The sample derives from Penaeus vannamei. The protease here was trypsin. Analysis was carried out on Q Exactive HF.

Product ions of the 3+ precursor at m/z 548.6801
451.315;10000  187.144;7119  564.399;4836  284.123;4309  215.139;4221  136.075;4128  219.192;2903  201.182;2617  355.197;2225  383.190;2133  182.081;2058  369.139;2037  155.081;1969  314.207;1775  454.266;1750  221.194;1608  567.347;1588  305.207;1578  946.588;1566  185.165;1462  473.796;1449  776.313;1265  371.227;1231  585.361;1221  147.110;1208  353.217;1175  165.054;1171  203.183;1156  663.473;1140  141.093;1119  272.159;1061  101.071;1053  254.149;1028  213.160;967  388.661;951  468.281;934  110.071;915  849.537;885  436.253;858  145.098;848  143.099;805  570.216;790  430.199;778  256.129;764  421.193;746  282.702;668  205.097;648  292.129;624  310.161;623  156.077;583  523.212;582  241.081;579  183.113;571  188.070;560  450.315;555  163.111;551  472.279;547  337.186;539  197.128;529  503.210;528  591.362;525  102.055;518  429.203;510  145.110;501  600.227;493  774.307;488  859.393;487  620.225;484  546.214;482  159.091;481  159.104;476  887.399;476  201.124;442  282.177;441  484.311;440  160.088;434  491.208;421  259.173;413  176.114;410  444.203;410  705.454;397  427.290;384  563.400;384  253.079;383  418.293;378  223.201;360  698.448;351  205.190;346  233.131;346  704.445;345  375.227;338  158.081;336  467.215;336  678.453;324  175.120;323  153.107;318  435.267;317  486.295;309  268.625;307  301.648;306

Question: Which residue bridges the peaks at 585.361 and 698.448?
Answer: Subtraction gives 113.087, which matches the residue mass of leucine or isoleucine (L/I) (113.084).

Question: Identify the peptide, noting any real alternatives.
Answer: TIVISAIPGEVIK[+304.2054] - 99%

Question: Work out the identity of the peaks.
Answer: 102.055 (imm. E) | 187.144 (a(2)) | 197.128 (b(2)-H2O) | 215.139 (b(2)) | 254.149 (internal ISA-H2O) | 272.159 (internal ISA) | 282.702 (y(2) 2+) | 284.123 (internal PGE) | 314.207 (b(3)) | 371.227 (internal VISA) | 383.190 (internal PGEV) | 427.290 (b(4)) | 451.315 (y(1)) | 473.796 (y(6) 2+) | 564.399 (y(2)) | 567.347 (b(6)-H2O) | 585.361 (b(6)) | 663.473 (y(3)) | 698.448 (b(7)) | 849.537 (y(5)) | 946.588 (y(6))